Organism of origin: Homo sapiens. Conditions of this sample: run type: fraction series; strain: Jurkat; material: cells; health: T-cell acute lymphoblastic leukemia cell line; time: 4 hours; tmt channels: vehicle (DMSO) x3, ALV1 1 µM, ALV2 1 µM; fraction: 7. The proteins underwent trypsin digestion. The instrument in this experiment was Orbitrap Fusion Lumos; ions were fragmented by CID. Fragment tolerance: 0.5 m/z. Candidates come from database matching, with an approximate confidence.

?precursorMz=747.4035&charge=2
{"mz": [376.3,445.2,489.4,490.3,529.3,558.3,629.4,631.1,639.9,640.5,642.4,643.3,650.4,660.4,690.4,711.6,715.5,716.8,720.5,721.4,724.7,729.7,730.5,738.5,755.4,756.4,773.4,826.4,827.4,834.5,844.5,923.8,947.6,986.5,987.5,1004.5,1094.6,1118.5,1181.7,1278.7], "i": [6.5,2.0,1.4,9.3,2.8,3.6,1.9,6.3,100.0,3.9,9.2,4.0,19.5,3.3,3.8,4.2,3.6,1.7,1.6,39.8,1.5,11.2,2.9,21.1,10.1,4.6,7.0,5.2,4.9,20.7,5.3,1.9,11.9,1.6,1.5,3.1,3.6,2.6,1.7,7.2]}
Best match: NTPSFLIAC[+57.0215]NK[+229.1629]
Probability: 0.99
Modifications: carbamidomethylation on C9 and a TMT 6/10/11-plex tag on K11
Molecular formula: C63[13C]4H109N16[15N]O19S
Precursor mass error: +0.9 ppm
Bond coverage: 9 of 10
Protein's organism: Homo sapiens
Order not fixed by the main ion series: P3-S4
Ions assigned: y1 = 376.3, y2 = 490.3, b5-H2O = 529.3, y9²⁺ = 639.9, b6-H2O = 642.4, y3 = 650.4, b6 = 660.4, y10²⁺ = 690.4, y4 = 721.4, precursor-H2O²⁺ = 738.5, b7-H2O = 755.4, b7 = 773.4, b8-H2O = 826.4, y5 = 834.5, b8 = 844.5, y6 = 947.6, b9-H2O = 986.5, b9 = 1004.5, y7 = 1094.6, b10 = 1118.5, y9 = 1278.7